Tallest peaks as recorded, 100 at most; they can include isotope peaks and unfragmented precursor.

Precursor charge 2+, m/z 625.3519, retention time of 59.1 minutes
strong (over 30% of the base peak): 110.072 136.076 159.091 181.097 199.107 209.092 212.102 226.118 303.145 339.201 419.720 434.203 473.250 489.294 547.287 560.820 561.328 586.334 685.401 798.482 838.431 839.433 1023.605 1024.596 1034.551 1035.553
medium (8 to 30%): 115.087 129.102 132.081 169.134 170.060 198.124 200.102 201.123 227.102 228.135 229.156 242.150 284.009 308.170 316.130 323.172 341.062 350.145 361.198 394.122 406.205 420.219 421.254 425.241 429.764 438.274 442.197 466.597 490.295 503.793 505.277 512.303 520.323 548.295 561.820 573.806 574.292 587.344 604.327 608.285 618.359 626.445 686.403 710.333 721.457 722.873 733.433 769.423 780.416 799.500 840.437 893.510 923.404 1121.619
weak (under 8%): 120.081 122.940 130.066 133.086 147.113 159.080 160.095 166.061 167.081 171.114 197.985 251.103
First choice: EPPQLVLGLHF
Match confidence: high
Chemical formula: C60H92N14O15 | Cleavages seen: 6 of 10 | Taxon: Homo sapiens | Measured neutral mass: 1248.689 Da | Residues the ladder does not order: E1-P2, P3-Q4, G8-L9, H10-F11
Fragment annotation: imm H = 110.072, imm F = 120.081, a2 = 199.107, b2-H2O = 209.092, b2 = 227.102, y2 = 303.145, internal GLH = 308.170, internal PPQ = 323.172, internal PQL = 339.201, internal LGLH = 421.254, b4-H2O = 434.203, internal PQLV = 438.274, y4 = 473.250, y9-NH3++ = 503.793, y9++ = 512.303, b5-H2O = 547.287, b5-H2O M+1 = 548.295, y5 = 586.334, y6 = 685.401, y6 M+1 = 686.403, y7 = 798.482, y9 = 1023.605

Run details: The sample under study is from Homo sapiens. Fragmentation used: HCD.